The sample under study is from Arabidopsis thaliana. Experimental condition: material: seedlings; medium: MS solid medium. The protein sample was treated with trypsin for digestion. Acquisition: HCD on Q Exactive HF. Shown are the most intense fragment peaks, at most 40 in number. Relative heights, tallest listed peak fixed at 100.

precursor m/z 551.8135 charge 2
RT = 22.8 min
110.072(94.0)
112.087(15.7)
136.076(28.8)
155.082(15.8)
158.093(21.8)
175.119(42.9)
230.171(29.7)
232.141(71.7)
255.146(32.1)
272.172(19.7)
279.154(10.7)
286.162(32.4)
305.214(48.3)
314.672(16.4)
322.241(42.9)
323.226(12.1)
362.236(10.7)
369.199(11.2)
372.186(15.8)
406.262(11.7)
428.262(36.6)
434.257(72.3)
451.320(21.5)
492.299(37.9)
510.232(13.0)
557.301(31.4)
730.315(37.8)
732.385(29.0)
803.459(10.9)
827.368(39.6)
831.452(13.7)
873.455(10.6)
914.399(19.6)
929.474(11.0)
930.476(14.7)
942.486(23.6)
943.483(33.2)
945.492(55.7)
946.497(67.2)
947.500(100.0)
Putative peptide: [TMTpro]-GPSEGVPR
P(correct): 99%
Error: +1.9 ppm
Intensity explained: 26%
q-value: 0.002
Cleavage: one end was not made by the enzyme
Annotation:
mz,ion
305.214,whole tag
175.119,y1
428.262,y4
255.146,y2-NH3
557.301,y5
732.385,b5
158.093,y1-NH3
272.172,y2
112.087,Imm-R-NH3
831.452,b6
803.459,a6
279.154,y5++
362.236,b1